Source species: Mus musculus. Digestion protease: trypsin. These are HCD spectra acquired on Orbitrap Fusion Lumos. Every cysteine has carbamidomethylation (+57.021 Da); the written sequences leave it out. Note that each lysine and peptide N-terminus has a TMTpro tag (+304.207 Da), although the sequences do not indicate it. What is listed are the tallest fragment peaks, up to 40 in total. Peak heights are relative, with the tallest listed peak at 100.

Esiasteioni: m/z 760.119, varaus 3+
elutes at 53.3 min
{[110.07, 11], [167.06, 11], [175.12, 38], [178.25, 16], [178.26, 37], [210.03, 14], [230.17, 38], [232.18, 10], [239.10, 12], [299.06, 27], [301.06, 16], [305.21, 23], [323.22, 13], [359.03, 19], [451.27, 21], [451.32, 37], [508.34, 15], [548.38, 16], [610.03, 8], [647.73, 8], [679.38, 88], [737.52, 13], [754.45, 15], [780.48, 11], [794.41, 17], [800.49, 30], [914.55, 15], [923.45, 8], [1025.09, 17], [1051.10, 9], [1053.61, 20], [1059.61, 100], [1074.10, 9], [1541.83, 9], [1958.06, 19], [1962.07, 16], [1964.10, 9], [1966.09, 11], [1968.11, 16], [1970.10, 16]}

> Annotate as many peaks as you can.
175.12 = y_1, 305.21 = cleaved tag, 451.27 = y_3, 679.38 = y_5, 737.52 = b_1, 754.45 = parent-NH3^3+, 794.41 = y_6, 800.49 = b_5^2+, 914.55 = b_7^2+, 923.45 = y_7, 1541.83 = y_9

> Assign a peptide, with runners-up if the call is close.
KWKEDVELYR - 99%

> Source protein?
Apolipoprotein A-I (Apoa1, Q00623), residues 130 to 139.

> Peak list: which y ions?
y1, y3, y5, y6, y7 and y9.

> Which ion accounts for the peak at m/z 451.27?
The signal at m/z 451.27 corresponds to y_3, namely the last 3 residues (LYR), charge 1+.